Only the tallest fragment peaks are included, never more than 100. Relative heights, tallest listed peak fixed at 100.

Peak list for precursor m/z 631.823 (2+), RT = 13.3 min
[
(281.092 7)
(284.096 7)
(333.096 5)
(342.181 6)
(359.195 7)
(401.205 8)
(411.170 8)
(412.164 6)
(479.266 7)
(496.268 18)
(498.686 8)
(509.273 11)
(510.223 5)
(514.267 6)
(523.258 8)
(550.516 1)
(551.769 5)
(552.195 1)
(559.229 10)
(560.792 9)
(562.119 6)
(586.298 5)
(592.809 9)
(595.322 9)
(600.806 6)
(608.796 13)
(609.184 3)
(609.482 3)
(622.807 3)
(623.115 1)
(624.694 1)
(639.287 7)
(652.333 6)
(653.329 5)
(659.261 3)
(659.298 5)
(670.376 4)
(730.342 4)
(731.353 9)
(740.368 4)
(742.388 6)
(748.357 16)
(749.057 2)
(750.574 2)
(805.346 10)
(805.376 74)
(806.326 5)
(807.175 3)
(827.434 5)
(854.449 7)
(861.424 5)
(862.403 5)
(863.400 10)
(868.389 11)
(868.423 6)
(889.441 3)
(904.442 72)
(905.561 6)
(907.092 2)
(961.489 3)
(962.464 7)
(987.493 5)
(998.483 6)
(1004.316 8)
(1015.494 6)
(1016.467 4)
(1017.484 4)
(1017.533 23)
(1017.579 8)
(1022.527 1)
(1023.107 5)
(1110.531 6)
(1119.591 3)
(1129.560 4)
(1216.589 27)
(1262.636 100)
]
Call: [+57.0215]-STLVGHDTFTK
Estimated probability: 65%
Lower-ranked matches: something unlisted (35%)
Matched peaks: 496.268 y4, 748.357 y6, 805.376 y7, 904.442 y8, 1017.533 y9, 509.273 y9++, 359.195 b3, 652.333 b6, 868.423 b8, 1015.494 b9, 730.342 y6-H2O, 622.807 parent-H2O++, 1262.636 parent

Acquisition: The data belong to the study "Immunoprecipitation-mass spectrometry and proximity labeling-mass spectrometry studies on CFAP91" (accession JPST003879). The sample analysed here came from Mus musculus. The proteins had been digested by trypsin.